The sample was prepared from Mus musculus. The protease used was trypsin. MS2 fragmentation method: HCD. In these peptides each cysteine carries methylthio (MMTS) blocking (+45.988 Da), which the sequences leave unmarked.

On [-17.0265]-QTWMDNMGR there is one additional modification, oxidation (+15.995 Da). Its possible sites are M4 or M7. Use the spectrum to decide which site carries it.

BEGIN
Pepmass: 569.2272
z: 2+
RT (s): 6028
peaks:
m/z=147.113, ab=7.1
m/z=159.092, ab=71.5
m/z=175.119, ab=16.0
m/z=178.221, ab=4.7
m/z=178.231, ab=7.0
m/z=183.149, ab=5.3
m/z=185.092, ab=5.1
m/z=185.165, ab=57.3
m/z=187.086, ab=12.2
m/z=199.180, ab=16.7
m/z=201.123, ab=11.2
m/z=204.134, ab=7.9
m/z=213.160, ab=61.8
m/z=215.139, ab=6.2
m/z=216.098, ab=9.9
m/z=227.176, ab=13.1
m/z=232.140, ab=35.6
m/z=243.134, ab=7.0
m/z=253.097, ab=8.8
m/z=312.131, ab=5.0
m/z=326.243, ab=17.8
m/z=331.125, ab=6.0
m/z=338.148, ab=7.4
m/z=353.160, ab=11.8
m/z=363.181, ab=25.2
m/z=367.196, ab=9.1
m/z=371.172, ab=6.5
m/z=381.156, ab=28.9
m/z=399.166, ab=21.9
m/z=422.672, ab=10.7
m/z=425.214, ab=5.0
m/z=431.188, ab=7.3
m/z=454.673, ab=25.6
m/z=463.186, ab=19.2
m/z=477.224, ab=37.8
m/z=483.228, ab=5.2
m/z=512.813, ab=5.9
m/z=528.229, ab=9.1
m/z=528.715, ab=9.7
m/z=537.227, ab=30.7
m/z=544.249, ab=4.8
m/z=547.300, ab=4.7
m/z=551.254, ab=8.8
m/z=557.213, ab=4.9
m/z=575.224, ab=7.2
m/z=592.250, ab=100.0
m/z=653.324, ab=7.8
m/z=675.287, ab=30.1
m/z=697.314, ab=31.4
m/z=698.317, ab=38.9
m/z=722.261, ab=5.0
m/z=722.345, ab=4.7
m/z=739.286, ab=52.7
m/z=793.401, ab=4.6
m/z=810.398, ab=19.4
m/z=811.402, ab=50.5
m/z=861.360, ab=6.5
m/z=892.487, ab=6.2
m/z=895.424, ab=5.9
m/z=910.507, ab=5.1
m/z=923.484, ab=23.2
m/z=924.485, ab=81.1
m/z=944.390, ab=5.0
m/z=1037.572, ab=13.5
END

Compatible with y3 at 363.181, y4 at 477.224 and y5 at 592.250: M4. Not compatible: M7. M4 carries the modification: [-17.0265]-QTWM[+15.9949]DNMGR.

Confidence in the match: confident
Ions assigned: 175.12: y1 | 232.14: y2 | 363.18: y3 | 477.22: y4 | 592.25: y5 | 739.29: y6 | 463.19: y7^2 | 399.17: b3 | 575.22: y5-NH3 | 675.29: y6-CH4SO | 722.26: y6-NH3 | 431.19: y7-CH4SO^2 | 454.67: y7-NH3^2 | 381.16: b3-H2O | 185.09: a2 | 371.17: a3 | 537.23: parent-CH4SO^2 | 159.09: imm. W
Further peaks fit a co-eluting peptide: VLLLSQDYGK (2+), giving 147.11: y1 | 204.13: y2 | 213.16: b2 | 326.24: b3 | 367.20: y3 | 697.31: y6 | 810.40: y7 | 923.48: y8